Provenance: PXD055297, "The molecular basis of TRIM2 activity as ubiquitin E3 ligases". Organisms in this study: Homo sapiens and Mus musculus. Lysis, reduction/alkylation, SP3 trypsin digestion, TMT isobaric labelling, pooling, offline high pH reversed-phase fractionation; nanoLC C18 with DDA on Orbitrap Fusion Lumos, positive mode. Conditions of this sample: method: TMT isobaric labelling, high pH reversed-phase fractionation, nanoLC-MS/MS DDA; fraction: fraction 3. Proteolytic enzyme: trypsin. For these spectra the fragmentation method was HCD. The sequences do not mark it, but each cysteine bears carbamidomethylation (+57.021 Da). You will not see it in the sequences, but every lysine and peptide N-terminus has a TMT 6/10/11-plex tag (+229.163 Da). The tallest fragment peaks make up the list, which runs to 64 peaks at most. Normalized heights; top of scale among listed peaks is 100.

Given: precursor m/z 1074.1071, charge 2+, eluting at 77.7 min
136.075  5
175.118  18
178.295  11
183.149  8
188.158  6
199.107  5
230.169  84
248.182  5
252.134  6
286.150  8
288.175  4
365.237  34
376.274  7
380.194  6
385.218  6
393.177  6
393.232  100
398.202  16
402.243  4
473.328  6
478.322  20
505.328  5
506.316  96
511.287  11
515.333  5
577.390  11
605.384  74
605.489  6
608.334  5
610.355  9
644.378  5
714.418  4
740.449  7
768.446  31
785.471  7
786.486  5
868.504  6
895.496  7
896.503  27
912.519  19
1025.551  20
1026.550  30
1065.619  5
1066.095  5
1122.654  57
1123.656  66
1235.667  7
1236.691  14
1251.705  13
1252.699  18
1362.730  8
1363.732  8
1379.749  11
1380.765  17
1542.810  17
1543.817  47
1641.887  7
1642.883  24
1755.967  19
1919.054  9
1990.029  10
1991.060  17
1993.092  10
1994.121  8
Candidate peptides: {"YLVYQEPIPTAQLVQR": "99%"}
PTMs: only the fixed ones
Formula: C97[13C]4H160N23[15N]O27
Intensity explained: 73%
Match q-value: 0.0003
Termini: one end was not made by the enzyme
Residues whose order the peaks leave open: P7-I8, P9-T10, A11-Q12, V14-Q15
Fragment matches: imm(Y) 136.075 | y1 175.118 | internal PT 199.107 | cleaved tag 230.169 | y2-NH3 286.150 | a1 365.237 | y3-NH3 385.218 | b1 393.232 | internal PTAQ 398.202 | y3 402.243 | a2 478.322 | b2 506.316 | internal PTAQL 511.287 | y4 515.333 | a3 577.390 | b3 605.384 | internal PIPTAQ 608.334 | internal PTAQLV 610.355 | y6 714.418 | a4 740.449 | b4 768.446 | a5 868.504 | y8-NH3 895.496 | b5 896.503 | y8 912.519 | b6 1025.551 | y10 1122.654 | y10 13C 1123.656 | b8 1235.667 | y11 1251.705 | y11 13C 1252.699 | y12-NH3 1362.730 | y12-NH3 13C 1363.732 | y12 1379.749 | y13 1542.810 | y14 1641.887